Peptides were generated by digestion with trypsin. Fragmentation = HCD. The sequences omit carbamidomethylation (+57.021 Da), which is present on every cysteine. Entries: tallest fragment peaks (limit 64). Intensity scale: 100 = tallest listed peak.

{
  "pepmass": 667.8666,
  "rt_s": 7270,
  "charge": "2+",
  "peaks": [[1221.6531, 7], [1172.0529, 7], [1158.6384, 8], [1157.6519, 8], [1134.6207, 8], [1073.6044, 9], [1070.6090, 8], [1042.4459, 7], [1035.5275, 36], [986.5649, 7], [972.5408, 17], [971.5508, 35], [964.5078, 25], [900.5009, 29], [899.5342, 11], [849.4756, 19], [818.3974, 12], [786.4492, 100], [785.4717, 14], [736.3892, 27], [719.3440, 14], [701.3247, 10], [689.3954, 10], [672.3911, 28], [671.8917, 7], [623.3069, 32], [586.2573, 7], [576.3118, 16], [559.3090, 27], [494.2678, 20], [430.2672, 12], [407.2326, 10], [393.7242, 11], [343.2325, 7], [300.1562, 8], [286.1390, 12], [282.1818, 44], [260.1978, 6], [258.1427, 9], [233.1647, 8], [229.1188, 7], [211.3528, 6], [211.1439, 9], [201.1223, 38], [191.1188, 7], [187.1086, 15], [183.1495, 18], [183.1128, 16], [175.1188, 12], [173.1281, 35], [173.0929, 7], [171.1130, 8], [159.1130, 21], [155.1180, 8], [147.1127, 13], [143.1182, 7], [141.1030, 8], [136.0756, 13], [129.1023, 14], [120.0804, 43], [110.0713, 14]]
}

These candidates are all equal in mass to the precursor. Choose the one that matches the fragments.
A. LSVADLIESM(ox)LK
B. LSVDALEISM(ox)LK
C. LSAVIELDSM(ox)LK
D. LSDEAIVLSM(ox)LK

LSVADLIESM(ox)LK, labeled A. Count of matched b and y ions: 12 for A, 10 for B, 8 for C and 7 for D.

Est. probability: 99%
Labelled peaks: {"b3-H2O+": 282.1818, "b2+": 201.1223, "y9+": 1035.5275, "a2+": 173.1281, "y5+": 623.3069, "y8-CH4SO+": 900.5009, "y6-CH4SO+": 672.3911, "y5-CH4SO+": 559.3090, "y6+": 736.3892, "y8+": 964.5078, "y4+": 494.2678, "y7+": 849.4756, "b2-H2O+": 183.1128, "y1-H2O+": 129.1023, "y7-CH4SO+": 785.4717, "y1+": 147.1127, "internal VAD": 286.1390, "y4-CH4SO+": 430.2672, "y3+": 407.2326, "internal SVA": 258.1427, "internal ADL": 300.1562, "y10+": 1134.6207, "y10-CH4SO+": 1070.6090, "y11+": 1221.6531, "y3-CH4SO+": 343.2325, "y2+": 260.1978}